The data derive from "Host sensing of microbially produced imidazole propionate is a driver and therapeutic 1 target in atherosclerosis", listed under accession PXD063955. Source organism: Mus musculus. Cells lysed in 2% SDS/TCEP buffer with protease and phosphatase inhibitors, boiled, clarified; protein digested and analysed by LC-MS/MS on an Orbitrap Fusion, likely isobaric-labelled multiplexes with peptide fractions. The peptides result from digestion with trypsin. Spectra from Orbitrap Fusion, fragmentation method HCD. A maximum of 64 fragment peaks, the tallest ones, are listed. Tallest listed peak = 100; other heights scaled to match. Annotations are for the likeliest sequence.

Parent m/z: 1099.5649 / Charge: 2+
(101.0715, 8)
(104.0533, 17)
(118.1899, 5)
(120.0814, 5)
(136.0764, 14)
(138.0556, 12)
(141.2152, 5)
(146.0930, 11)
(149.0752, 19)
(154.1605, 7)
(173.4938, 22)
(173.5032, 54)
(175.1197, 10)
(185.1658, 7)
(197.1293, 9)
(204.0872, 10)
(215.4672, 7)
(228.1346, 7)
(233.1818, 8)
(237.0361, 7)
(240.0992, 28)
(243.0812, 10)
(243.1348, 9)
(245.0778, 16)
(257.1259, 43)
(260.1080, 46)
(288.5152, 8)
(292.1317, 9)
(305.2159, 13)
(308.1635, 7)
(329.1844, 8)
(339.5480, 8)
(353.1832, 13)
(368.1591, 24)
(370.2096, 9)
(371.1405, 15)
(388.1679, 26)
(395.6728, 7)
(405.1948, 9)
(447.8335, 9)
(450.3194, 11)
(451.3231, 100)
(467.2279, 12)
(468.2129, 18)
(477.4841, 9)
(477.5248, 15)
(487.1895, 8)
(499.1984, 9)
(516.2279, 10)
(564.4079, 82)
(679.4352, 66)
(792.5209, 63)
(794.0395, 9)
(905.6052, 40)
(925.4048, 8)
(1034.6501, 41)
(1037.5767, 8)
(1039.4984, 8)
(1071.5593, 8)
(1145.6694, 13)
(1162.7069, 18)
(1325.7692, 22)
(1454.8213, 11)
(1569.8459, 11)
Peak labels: [(451.3231, "y1 +K[TMTpro]"), (564.4079, "y2 +I"), (679.4352, "y3 +D"), (792.5209, "y4 +L"), (905.6052, "y5 +L"), (1034.6501, "y6 +E"), (1162.7069, "y7 +Q"), (1325.7692, "y8 +Y"), (1454.8213, "y9 +E"), (1569.8459, "y10 +D"), (260.1080, "b2 +MQ"), (388.1679, "b3 +Q"), (516.2279, "b4 +Q"), (243.0812, "b2-NH3"), (371.1405, "b3-NH3"), (499.1984, "b4-NH3"), (243.1348, "internal EL"), (245.0778, "internal DE"), (257.1259, "internal QQ"), (292.1317, "internal YQ"), (370.2096, "internal QQL"), (101.0715, "imm(Q)"), (104.0533, "imm(M)"), (136.0764, "imm(Y)"), (305.2159, "cleaved tag")]
Matches:
  MQQQLDEYQELLDIK[TMTpro] (confidence 0.99)
Modifications: a TMTpro tag on K15
Molecular formula: C90[13C]7H157N21[15N]2O32S
Theoretical neutral mass: 2197.1261 Da
Matched intensity: 61%
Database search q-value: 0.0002
Source protein: Prelamin-A/C (Lmna, P48678)
Residues: 352-366
Protein's organism: Mus musculus
Precursor neutral mass: 2197.115 Da
Order not shown by the fragments: M1-Q2